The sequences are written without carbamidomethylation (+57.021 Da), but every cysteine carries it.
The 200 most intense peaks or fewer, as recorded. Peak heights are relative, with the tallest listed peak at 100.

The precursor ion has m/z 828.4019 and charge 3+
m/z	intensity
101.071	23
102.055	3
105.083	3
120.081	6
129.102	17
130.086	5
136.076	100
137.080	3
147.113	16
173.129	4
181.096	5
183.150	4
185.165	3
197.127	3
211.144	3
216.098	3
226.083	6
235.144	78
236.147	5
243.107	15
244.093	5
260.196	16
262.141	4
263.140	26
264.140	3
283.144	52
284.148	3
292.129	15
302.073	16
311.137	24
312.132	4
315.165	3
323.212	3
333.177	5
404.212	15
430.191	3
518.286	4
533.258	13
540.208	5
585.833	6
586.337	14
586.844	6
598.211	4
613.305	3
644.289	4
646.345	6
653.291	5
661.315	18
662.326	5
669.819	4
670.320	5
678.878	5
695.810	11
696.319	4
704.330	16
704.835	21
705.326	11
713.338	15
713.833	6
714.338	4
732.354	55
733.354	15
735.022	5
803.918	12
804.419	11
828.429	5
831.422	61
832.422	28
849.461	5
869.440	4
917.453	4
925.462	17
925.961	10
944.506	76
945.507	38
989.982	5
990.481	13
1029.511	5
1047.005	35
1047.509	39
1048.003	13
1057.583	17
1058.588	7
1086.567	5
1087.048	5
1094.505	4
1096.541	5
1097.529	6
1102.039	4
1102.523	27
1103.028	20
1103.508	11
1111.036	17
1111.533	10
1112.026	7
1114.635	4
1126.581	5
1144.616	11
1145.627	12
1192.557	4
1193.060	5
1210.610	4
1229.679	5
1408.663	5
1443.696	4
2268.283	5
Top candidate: VYQNENEFTEDINKIQEEIK
Est. probability: 99%
Could also be: -
Mods: none
Elemental formula: C108H167N27O40
Mass error: -1.0 ppm
Intensity explained: 42%
Backbone bonds with an ion: 12 of 19
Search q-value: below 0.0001
Protein match: Oligopeptidase F (BSQ49_03275, A0A3Q8C8Z4)
Position in protein: 25-44
Residues the ladder does not order: N6-E7, F8-E10, I12-I15
Matched peaks:
136.076	imm Y
235.144	a2
1047.509	y17^2 isotope
1047.005	y17^2
1102.523	y18-NH3^2
263.140	b2
101.071	imm Q
1103.028	y18-NH3^2 isotope
129.102	y1-H2O
925.462	y15^2
1111.036	y18^2
260.196	y2
147.113	y1
1048.003	y17^2 2nd isotope
803.918	y13^2
804.419	y13^2 isotope
1103.508	b18-H2O^2
925.961	y15^2 isotope
1111.533	y18^2 isotope
1112.026	y18^2 2nd isotope
646.345	y5
120.081	imm F
989.982	y16^2
130.086	y1-NH3
236.147	a2 isotope
1193.060	y19^2 isotope
1229.679	y10
518.286	y4
1192.557	y19^2
1114.635	y9
1102.039	y18-H2O^2
137.080	imm Y isotope
102.055	imm E
315.165	y5-NH3^2
Apparently also in the isolation window: YFNDLKDSLNQSIIVAQEAADK (3+), giving y2 262.141, b2 311.137, y3 333.177, y4 404.212, y5 533.258, b4 540.208, b5 653.291, y6 661.315, y7 732.354, y8 831.422, y9 944.506, y10 1057.583, y11 1144.616

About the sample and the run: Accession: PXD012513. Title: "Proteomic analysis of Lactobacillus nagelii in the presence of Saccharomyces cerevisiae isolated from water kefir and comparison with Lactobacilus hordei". Conditions of this sample: organism: Liquorilactobacillus hordei; strain: TMW 1.1822; material: whole culture cells; treatment: none (single culture); time: 10 hour; medium: water kefir medium. Enzyme: trypsin. Setup: Q Exactive HF, HCD.